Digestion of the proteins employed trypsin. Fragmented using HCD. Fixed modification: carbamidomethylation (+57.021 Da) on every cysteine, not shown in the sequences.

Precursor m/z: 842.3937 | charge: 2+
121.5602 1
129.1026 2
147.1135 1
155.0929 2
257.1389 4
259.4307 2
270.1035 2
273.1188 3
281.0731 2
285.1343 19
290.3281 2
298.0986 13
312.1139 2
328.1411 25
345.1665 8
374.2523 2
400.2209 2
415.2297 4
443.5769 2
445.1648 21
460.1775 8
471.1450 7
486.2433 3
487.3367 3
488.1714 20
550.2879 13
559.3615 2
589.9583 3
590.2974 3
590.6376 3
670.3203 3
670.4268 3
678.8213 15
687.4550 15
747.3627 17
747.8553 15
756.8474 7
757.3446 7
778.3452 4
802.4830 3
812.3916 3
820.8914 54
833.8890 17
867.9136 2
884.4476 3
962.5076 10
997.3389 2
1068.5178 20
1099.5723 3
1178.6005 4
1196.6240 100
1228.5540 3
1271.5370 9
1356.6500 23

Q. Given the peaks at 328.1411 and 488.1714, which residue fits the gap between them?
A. The difference is 160.0303, which corresponds to cysteine (C) with carbamidomethylation, residue mass 160.0306.

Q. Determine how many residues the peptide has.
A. The peptide has 13 residues.

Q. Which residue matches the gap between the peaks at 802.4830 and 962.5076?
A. For a gap of 160.0246, the match is cysteine (C) with carbamidomethylation, with residue mass 160.0306.

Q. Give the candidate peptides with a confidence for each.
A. [+43.0058]-FHCPHCDTVIARK 0.99

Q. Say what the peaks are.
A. y1-H2O = 129.1026, y1 = 147.1135, internal-HC-CO = 270.1035, internal-HC = 298.0986, b2 = 328.1411, y3 = 374.2523, a3 = 460.1775, y4 = 487.3367, b3 = 488.1714, y9 2+ = 550.2879, y10-NH3 2+ = 590.2974, y11-NH3 2+ = 670.3203, y6-NH3 = 670.4268, y11 2+ = 678.8213, y6 = 687.4550, y12 2+ = 747.3627, y7 = 802.4830, p-NH3 2+ = 833.8890, y8 = 962.5076, b7 = 997.3389, y9 = 1099.5723, y10-H2O = 1178.6005, y10 = 1196.6240, y11 = 1356.6500

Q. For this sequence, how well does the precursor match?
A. Referenced to the computed m/z of 842.3958, the error is -2.4 ppm.

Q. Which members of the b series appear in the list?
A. b2, b3 and b7.

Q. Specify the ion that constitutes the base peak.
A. The signal at m/z 1196.6240 is annotated y10: the last 10 residues (PHCDTVIARK), charge 1+.

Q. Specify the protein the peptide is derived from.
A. Transcriptional repressor CTCF (CTCF, P49711), residues 437 to 449.